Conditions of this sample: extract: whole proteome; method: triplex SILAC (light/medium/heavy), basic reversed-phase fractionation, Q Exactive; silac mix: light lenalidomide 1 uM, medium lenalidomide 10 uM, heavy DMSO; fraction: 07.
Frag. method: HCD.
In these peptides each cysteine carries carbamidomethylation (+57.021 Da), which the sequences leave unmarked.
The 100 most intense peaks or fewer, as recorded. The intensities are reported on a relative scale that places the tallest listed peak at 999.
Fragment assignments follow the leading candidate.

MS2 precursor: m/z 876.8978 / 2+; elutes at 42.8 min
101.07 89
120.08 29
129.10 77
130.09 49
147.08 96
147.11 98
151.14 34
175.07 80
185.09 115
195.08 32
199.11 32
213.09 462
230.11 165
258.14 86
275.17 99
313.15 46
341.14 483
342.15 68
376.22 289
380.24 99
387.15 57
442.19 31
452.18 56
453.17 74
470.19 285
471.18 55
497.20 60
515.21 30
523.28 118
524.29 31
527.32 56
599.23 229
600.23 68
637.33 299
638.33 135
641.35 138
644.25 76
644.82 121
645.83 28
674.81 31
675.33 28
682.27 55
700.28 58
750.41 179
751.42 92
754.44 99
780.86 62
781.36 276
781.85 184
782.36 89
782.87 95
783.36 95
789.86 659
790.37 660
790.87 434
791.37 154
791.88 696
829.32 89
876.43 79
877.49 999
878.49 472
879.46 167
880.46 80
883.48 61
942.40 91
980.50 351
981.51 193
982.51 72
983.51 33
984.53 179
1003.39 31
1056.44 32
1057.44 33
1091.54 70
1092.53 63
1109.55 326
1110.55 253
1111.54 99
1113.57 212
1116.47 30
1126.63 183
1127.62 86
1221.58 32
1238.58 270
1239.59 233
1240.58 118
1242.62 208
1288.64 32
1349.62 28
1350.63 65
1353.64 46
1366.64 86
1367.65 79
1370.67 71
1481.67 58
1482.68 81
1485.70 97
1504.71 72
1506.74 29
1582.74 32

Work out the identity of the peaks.
101.07,Q immonium
120.08,F immonium
129.10,y1-H2O+
130.09,y1-NH3+
147.08,a2+
147.11,y1+
175.07,b2+
185.09,int SP
213.09,int PD
230.11,int TQ
258.14,y2-NH3+
275.17,y2+
341.14,int PDQ
342.15,int PDQ iso1
376.22,y3+
387.15,b4+
470.19,int PDQE
497.20,b5-H2O+
515.21,b5+
523.28,y4+
524.29,y4+ iso1
599.23,int PDQEE
600.23,int PDQEE iso1
637.33,y5+
638.33,y5+ iso1
644.25,b6+
674.81,y11-H2O++
700.28,int PDQEET
750.41,y6+
751.42,y6+ iso1
780.86,y13-H2O++
781.36,y13-NH3++
789.86,y13++
790.37,y13++ iso1
790.87,y13++ iso2
791.37,y13++ iso3
879.46,y7+
880.46,y7+ iso1
980.50,y8+
981.51,y8+ iso1
982.51,y8+ iso2
983.51,y8+ iso3
1003.39,b9+
1091.54,y9-H2O+
1092.53,y9-H2O+ iso1
1109.55,y9+
1110.55,y9+ iso1
1116.47,b10+
1238.58,y10+
1239.59,y10+ iso1
1240.58,y10+ iso2
1349.62,y11-NH3+
1366.64,y11+
1367.65,y11+ iso1
1481.67,y12+
1482.68,y12+ iso1

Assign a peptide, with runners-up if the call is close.
- SSPDQEETEINFTQK [99%]

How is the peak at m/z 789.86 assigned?
The signal at m/z 789.86 is annotated y13++: the last 13 residues (PDQEETEINFTQK), charge 2+.

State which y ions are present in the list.
y1, y2, y3, y4, y5, y6, y7, y8, y9, y10, y11, y12 and y13.

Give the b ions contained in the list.
b2, b4, b5, b6, b9 and b10.